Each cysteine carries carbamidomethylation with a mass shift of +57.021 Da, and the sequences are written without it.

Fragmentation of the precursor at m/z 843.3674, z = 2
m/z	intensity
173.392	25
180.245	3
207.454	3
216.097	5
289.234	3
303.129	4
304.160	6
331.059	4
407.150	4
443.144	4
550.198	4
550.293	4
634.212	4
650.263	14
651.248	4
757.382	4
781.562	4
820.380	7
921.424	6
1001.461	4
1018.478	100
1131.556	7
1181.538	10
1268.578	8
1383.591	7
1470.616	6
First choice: TNSDSYPTGLGSSDER, probability 0.99
Modifications: none | Calculated monoisotopic mass: 1684.7176 Da | Error: +1.5 ppm | Cleavages seen: 9 of 15 | Order not shown by the fragments: T1-N2, G9-L10, G11-D14, E15-R16
Identified fragments:
mz,ion
304.160,y2
650.263,y6
820.380,y8
921.424,y9
1018.478,y10
1181.538,y11
1268.578,y12
1383.591,y13
1470.616,y14
216.097,b2
303.129,b3
1001.461,y10-NH3

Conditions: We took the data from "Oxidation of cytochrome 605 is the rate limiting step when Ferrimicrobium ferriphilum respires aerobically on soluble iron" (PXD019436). The sample was obtained from Ferrimicrobium acidiphilum DSM 19497. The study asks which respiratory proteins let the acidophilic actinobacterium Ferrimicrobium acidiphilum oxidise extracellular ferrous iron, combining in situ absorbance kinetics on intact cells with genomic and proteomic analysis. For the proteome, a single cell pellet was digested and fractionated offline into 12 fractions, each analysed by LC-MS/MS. Recorded for this sample: run type: fraction series; strain: DSM 19497; material: cells; fraction: basic reverse phase fraction 03. The protein sample was treated with trypsin for digestion. Instrument used: Orbitrap Fusion. Fragmentation used: HCD.